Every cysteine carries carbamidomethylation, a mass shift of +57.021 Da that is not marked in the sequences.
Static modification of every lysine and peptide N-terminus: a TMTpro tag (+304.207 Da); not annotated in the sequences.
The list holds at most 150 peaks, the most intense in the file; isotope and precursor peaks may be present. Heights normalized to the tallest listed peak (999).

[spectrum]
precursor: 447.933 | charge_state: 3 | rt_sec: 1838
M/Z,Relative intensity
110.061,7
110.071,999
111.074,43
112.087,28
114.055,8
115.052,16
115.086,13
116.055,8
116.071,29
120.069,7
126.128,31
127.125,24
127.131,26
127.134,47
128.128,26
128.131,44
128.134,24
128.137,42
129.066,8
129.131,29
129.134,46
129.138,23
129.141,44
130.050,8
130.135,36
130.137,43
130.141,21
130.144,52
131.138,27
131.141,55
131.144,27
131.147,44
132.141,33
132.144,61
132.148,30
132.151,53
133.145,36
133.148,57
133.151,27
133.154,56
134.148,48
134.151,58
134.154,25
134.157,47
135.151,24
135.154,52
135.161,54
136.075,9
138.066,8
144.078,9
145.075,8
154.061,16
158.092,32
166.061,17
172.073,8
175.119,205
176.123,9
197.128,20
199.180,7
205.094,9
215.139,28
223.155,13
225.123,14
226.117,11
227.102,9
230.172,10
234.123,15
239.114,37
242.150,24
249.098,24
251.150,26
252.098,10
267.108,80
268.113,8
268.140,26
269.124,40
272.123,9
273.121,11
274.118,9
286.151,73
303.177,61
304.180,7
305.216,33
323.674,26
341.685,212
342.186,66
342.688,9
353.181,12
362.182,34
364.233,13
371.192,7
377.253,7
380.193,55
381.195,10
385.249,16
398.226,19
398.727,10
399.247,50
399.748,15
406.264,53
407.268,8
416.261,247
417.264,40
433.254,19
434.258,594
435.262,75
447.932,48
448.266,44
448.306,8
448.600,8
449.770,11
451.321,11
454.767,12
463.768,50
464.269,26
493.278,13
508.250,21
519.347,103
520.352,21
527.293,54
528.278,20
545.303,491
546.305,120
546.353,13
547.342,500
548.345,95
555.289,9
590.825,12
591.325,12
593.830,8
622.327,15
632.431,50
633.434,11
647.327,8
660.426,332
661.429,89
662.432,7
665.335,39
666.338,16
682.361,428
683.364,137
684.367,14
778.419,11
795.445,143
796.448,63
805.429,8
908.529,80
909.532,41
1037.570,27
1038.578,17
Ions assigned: 110.071 imm H, 111.074 imm H iso1, 112.087 imm R-NH3, 126.128 tag reporter, 127.125 tag reporter, 127.131 tag reporter, 127.134 tag reporter, 128.128 tag reporter, 128.131 tag reporter, 128.134 tag reporter, 128.137 tag reporter, 129.131 tag reporter, 129.134 tag reporter, 129.138 tag reporter, 129.141 tag reporter, 130.135 tag reporter, 130.137 tag reporter, 130.141 tag reporter, 130.144 tag reporter, 131.138 tag reporter, 131.141 tag reporter, 131.144 tag reporter, 131.147 tag reporter, 132.141 tag reporter, 132.144 tag reporter, 132.148 tag reporter, 132.151 tag reporter, 133.145 tag reporter, 133.148 tag reporter, 133.151 tag reporter, 133.154 tag reporter, 134.148 tag reporter, 134.151 tag reporter, 134.154 tag reporter, 134.157 tag reporter, 135.151 tag reporter, 135.154 tag reporter, 135.161 tag reporter, 158.092 y1-NH3, 175.119 y1, 176.123 y1 iso1, 223.155 internal LH-CO, 239.114 internal HE-CO, 242.150 internal IQ, 249.098 internal HE-H2O, 251.150 internal LH, 267.108 internal HE, 268.113 internal HE iso1, 286.151 y2-NH3, 303.177 y2, 304.180 y2 iso1, 305.216 intact tag, 341.685 y5²⁺, 342.186 y5²⁺ iso1, 342.688 y5²⁺ iso2, 353.181 internal EIQ-H2O, 362.182 internal LHE-H2O, 364.233 internal ILH, 371.192 internal EIQ, 380.193 internal LHE, 381.195 internal LHE iso1, 398.226 y6²⁺, 398.727 y6²⁺ iso1, 399.247 b4²⁺, 399.748 b4²⁺ iso1, 406.264 a1, 407.268 a1 iso1, 416.261 y3, 417.264 y3 iso1, 434.258 b1, 435.262 b1 iso1, 447.932 parent³⁺, 448.266 parent³⁺ iso1, 448.600 parent³⁺ iso2, 454.767 y7²⁺, 463.768 b5²⁺, 464.269 b5²⁺ iso1, 493.278 internal ILHE, 508.250 internal HEIQ, 519.347 a2, 520.352 a2 iso1, 527.293 y4-H2O, 528.278 y4-NH3, 545.303 y4, 546.305 y4 iso1, 547.342 b2, 548.345 b2 iso1, 632.431 a3, 633.434 a3 iso1, 660.426 b3, 661.429 b3 iso1, 662.432 b3 iso2, 665.335 y5-NH3, 666.338 y5-NH3 iso1, 682.361 y5, 683.364 y5 iso1, 684.367 y5 iso2, 778.419 y6-NH3, 795.445 y6, 796.448 y6 iso1, 908.529 y7, 909.532 y7 iso1
First choice: EILHEIQR
Est. probability: 99%
Modifications: only the fixed ones; Monoisotopic mass: 1340.7737 Da; Matched intensity: 92%; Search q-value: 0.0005; Protein's organism: Homo sapiens

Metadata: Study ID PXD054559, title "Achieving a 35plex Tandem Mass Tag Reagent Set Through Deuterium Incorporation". Organism: Homo sapiens. Proteins were proteolysed with trypsin. The spectra were recorded with HCD fragmentation.